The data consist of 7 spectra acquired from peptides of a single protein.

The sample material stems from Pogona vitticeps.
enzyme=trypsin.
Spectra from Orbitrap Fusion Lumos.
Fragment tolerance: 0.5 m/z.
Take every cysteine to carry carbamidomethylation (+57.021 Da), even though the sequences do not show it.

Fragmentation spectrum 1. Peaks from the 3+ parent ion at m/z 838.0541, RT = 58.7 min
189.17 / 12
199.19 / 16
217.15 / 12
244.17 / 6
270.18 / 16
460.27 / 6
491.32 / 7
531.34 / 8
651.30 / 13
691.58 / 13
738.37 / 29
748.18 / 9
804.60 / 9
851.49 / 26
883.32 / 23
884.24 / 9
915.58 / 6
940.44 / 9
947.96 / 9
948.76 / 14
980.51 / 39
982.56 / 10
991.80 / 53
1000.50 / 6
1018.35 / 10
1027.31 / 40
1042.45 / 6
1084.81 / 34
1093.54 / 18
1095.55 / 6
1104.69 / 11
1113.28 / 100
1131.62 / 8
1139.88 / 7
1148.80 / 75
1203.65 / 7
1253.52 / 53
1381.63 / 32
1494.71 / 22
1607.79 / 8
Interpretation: DTAGDASESALLKCIELSCGCVR
Probability: 99%
Marked peaks:
189.17 / 12 = a2
199.19 / 16 = b2-H2O
217.15 / 12 = b2
244.17 / 6 = n/a
270.18 / 16 = b3-H2O
460.27 / 6 = b5
491.32 / 7 = y4
531.34 / 8 = b6
651.30 / 13 = y5
691.58 / 13 = y11++
738.37 / 29 = y6
748.18 / 9 = y12++
804.60 / 9 = y13++
851.49 / 26 = y7
883.32 / 23 = y15++
884.24 / 9 = n/a
915.58 / 6 = n/a
940.44 / 9 = n/a
947.96 / 9 = y16++
948.76 / 14 = n/a
980.51 / 39 = y8
982.56 / 10 = y17-H2O++
991.80 / 53 = y17++
1000.50 / 6 = b11-H2O
1018.35 / 10 = b11 or y18-H2O++
1027.31 / 40 = y18++
1042.45 / 6 = n/a
1084.81 / 34 = y19++
1093.54 / 18 = y9
1095.55 / 6 = n/a
1104.69 / 11 = n/a
1113.28 / 100 = y20++
1131.62 / 8 = b12
1139.88 / 7 = n/a
1148.80 / 75 = y21++
1203.65 / 7 = n/a
1253.52 / 53 = y10
1381.63 / 32 = y11
1494.71 / 22 = y12
1607.79 / 8 = y13

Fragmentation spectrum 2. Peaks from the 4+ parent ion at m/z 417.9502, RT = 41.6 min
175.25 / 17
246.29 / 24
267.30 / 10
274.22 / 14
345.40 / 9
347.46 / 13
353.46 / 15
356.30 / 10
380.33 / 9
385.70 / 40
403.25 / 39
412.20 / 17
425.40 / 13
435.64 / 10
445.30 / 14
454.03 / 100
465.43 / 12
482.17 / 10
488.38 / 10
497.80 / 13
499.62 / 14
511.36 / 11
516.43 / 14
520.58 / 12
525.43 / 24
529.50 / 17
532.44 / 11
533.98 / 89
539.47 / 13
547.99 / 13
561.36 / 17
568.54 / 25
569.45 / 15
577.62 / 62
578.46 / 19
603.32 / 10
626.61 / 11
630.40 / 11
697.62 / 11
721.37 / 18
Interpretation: CIELSCGCVRKMR
Probability: 99%
Marked peaks:
175.25 / 17 = y1
246.29 / 24 = a2
267.30 / 10 = n/a
274.22 / 14 = b2
345.40 / 9 = n/a
347.46 / 13 = n/a
353.46 / 15 = n/a
356.30 / 10 = n/a
380.33 / 9 = n/a
385.70 / 40 = n/a
403.25 / 39 = b3
412.20 / 17 = n/a
425.40 / 13 = y6++
435.64 / 10 = n/a
445.30 / 14 = n/a
454.03 / 100 = y7++
465.43 / 12 = n/a
482.17 / 10 = n/a
488.38 / 10 = n/a
497.80 / 13 = n/a
499.62 / 14 = n/a
511.36 / 11 = n/a
516.43 / 14 = b4
520.58 / 12 = n/a
525.43 / 24 = n/a
529.50 / 17 = n/a
532.44 / 11 = n/a
533.98 / 89 = y8++
539.47 / 13 = n/a
547.99 / 13 = n/a
561.36 / 17 = n/a
568.54 / 25 = n/a
569.45 / 15 = n/a
577.62 / 62 = y9++
578.46 / 19 = n/a
603.32 / 10 = b5
626.61 / 11 = n/a
630.40 / 11 = n/a
697.62 / 11 = n/a
721.37 / 18 = n/a

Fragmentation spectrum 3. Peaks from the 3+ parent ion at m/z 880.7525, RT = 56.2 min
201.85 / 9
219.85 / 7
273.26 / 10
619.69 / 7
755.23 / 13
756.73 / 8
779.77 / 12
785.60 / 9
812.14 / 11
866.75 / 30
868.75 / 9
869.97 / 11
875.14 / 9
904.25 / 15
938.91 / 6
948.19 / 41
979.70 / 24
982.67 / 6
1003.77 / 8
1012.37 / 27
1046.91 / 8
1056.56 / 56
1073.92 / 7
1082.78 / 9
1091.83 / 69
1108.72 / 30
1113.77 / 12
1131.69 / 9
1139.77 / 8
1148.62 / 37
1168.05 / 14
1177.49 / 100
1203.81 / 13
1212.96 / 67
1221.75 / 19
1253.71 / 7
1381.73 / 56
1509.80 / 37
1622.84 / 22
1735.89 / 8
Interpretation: DTAGDASESALLKCIELSCGCVRK
Probability: 99%
Marked peaks:
201.85 / 9 = y3++
219.85 / 7 = n/a
273.26 / 10 = n/a
619.69 / 7 = y5
755.23 / 13 = y12++
756.73 / 8 = n/a
779.77 / 12 = y6 or y21-NH3+++
785.60 / 9 = n/a
812.14 / 11 = y13++
866.75 / 30 = y7
868.75 / 9 = y14++
869.97 / 11 = n/a
875.14 / 9 = parent-H2O+++
904.25 / 15 = y15++
938.91 / 6 = y16-H2O++
948.19 / 41 = n/a
979.70 / 24 = y8
982.67 / 6 = n/a
1003.77 / 8 = n/a
1012.37 / 27 = y17++
1046.91 / 8 = y18-H2O++
1056.56 / 56 = n/a
1073.92 / 7 = n/a
1082.78 / 9 = n/a
1091.83 / 69 = n/a
1108.72 / 30 = y9
1113.77 / 12 = b12-H2O
1131.69 / 9 = b12
1139.77 / 8 = y20-H2O++
1148.62 / 37 = y20++
1168.05 / 14 = n/a
1177.49 / 100 = y21++
1203.81 / 13 = y10-H2O or y22-H2O++
1212.96 / 67 = y22++
1221.75 / 19 = y10
1253.71 / 7 = n/a
1381.73 / 56 = y11
1509.80 / 37 = y12
1622.84 / 22 = y13
1735.89 / 8 = y14

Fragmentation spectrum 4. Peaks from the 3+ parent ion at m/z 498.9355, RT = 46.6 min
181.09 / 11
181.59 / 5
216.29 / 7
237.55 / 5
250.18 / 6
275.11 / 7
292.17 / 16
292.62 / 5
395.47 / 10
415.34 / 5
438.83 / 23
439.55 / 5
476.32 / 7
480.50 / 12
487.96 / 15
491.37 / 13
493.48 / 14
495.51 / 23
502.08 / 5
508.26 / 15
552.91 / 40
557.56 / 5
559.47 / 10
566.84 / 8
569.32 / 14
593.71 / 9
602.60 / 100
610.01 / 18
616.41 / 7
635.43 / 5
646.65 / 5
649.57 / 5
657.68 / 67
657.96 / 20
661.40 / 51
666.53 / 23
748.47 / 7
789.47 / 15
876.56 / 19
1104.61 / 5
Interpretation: YQVDLSKGLTNTR
Probability: 99%
Marked peaks:
181.09 / 11 = n/a
181.59 / 5 = n/a
216.29 / 7 = n/a
237.55 / 5 = n/a
250.18 / 6 = n/a
275.11 / 7 = b2-NH3
292.17 / 16 = b2
292.62 / 5 = n/a
395.47 / 10 = y7++
415.34 / 5 = n/a
438.83 / 23 = y8++
439.55 / 5 = n/a
476.32 / 7 = n/a
480.50 / 12 = n/a
487.96 / 15 = n/a
491.37 / 13 = y4
493.48 / 14 = n/a
495.51 / 23 = y9++
502.08 / 5 = n/a
508.26 / 15 = n/a
552.91 / 40 = y10++
557.56 / 5 = n/a
559.47 / 10 = n/a
566.84 / 8 = n/a
569.32 / 14 = n/a
593.71 / 9 = n/a
602.60 / 100 = y11++
610.01 / 18 = n/a
616.41 / 7 = n/a
635.43 / 5 = n/a
646.65 / 5 = n/a
649.57 / 5 = n/a
657.68 / 67 = y12-H2O++
657.96 / 20 = n/a
661.40 / 51 = y6
666.53 / 23 = y12++
748.47 / 7 = n/a
789.47 / 15 = y7
876.56 / 19 = y8
1104.61 / 5 = y10

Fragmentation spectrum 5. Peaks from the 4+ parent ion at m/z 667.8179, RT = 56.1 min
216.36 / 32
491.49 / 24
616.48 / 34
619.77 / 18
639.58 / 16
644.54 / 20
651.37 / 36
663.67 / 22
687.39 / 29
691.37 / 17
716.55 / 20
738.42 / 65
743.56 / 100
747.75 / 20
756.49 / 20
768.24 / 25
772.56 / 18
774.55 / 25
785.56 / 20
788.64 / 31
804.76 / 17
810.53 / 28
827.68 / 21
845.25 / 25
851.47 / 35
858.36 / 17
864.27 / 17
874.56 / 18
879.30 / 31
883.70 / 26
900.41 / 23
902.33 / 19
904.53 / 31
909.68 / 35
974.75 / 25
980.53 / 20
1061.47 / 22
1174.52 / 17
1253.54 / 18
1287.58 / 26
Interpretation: RDTAGDASESALLKCIELSCGCVR
Probability: 99%
Marked peaks:
216.36 / 32 = n/a
491.49 / 24 = y4
616.48 / 34 = b6
619.77 / 18 = n/a
639.58 / 16 = n/a
644.54 / 20 = b13++ or b18+++
651.37 / 36 = y5
663.67 / 22 = parent-H2O++++
687.39 / 29 = b7
691.37 / 17 = y11++
716.55 / 20 = n/a
738.42 / 65 = y6
743.56 / 100 = n/a
747.75 / 20 = n/a
756.49 / 20 = b8-H2O
768.24 / 25 = n/a
772.56 / 18 = n/a
774.55 / 25 = b8
785.56 / 20 = n/a
788.64 / 31 = b15++
804.76 / 17 = y13++
810.53 / 28 = n/a
827.68 / 21 = n/a
845.25 / 25 = b16++
851.47 / 35 = y7
858.36 / 17 = n/a
864.27 / 17 = n/a
874.56 / 18 = y15-H2O++
879.30 / 31 = n/a
883.70 / 26 = y15++
900.41 / 23 = n/a
902.33 / 19 = n/a
904.53 / 31 = n/a
909.68 / 35 = b17++
974.75 / 25 = n/a
980.53 / 20 = y8
1061.47 / 22 = b11
1174.52 / 17 = b12
1253.54 / 18 = y10
1287.58 / 26 = b13

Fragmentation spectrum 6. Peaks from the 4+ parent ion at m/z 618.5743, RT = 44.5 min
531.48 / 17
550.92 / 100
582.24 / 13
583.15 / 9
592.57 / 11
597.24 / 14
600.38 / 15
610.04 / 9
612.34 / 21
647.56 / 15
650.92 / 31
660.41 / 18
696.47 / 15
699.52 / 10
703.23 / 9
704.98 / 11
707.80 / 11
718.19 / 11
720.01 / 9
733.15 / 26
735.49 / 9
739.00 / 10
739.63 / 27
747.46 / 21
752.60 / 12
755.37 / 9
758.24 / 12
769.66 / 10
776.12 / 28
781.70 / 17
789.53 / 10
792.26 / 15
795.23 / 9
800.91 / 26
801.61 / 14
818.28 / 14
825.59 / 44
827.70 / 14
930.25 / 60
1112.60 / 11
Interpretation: AGQENIPISKRDTAGDASESALLK
Probability: 99%
Marked peaks:
531.48 / 17 = y5 or y11++
550.92 / 100 = n/a
582.24 / 13 = n/a
583.15 / 9 = n/a
592.57 / 11 = n/a
597.24 / 14 = n/a
600.38 / 15 = n/a
610.04 / 9 = n/a
612.34 / 21 = n/a
647.56 / 15 = n/a
650.92 / 31 = n/a
660.41 / 18 = y6
696.47 / 15 = n/a
699.52 / 10 = n/a
703.23 / 9 = n/a
704.98 / 11 = n/a
707.80 / 11 = n/a
718.19 / 11 = n/a
720.01 / 9 = n/a
733.15 / 26 = n/a
735.49 / 9 = n/a
739.00 / 10 = n/a
739.63 / 27 = n/a
747.46 / 21 = y7
752.60 / 12 = n/a
755.37 / 9 = n/a
758.24 / 12 = n/a
769.66 / 10 = n/a
776.12 / 28 = n/a
781.70 / 17 = y15++
789.53 / 10 = n/a
792.26 / 15 = n/a
795.23 / 9 = n/a
800.91 / 26 = n/a
801.61 / 14 = n/a
818.28 / 14 = y8 or b16-H2O++
825.59 / 44 = n/a
827.70 / 14 = b16++
930.25 / 60 = y18++
1112.60 / 11 = n/a

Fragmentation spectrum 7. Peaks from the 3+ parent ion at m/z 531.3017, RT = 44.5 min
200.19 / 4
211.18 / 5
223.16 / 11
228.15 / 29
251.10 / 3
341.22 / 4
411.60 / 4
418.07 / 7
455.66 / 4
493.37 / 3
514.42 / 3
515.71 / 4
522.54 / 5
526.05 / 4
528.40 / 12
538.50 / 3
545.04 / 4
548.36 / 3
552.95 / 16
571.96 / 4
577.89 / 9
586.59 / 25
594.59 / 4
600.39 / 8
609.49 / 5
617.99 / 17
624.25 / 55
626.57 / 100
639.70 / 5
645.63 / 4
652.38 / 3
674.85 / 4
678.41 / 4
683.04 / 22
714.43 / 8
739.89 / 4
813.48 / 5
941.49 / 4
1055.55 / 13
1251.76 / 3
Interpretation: LNIPVNQVNPREAK
Probability: 99%
Marked peaks:
200.19 / 4 = n/a
211.18 / 5 = b2-NH3
223.16 / 11 = n/a
228.15 / 29 = b2
251.10 / 3 = n/a
341.22 / 4 = b3
411.60 / 4 = n/a
418.07 / 7 = n/a
455.66 / 4 = n/a
493.37 / 3 = n/a
514.42 / 3 = n/a
515.71 / 4 = n/a
522.54 / 5 = n/a
526.05 / 4 = n/a
528.40 / 12 = y9++
538.50 / 3 = n/a
545.04 / 4 = n/a
548.36 / 3 = n/a
552.95 / 16 = n/a
571.96 / 4 = n/a
577.89 / 9 = y10++
586.59 / 25 = n/a
594.59 / 4 = n/a
600.39 / 8 = y5
609.49 / 5 = n/a
617.99 / 17 = n/a
624.25 / 55 = n/a
626.57 / 100 = y11++
639.70 / 5 = n/a
645.63 / 4 = n/a
652.38 / 3 = n/a
674.85 / 4 = n/a
678.41 / 4 = n/a
683.04 / 22 = y12++
714.43 / 8 = y6
739.89 / 4 = y13++
813.48 / 5 = y7
941.49 / 4 = y8
1055.55 / 13 = y9
1251.76 / 3 = y11

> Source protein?
Sodium/potassium-transporting ATPase subunit alpha (LOC110081459, A0ABM5F4D5).

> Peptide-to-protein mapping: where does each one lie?
YQVDLSKGLTNTR (60-72), AGQENIPISKRDTAGDASESALLK (440-463), RDTAGDASESALLKCIELSCGCVR (450-473), DTAGDASESALLKCIELSCGCVR (451-473), DTAGDASESALLKCIELSCGCVRK (451-474), CIELSCGCVRKMR (464-476), LNIPVNQVNPREAK (652-665).

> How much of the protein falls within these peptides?
64 of 1027 amino acid residues (6%).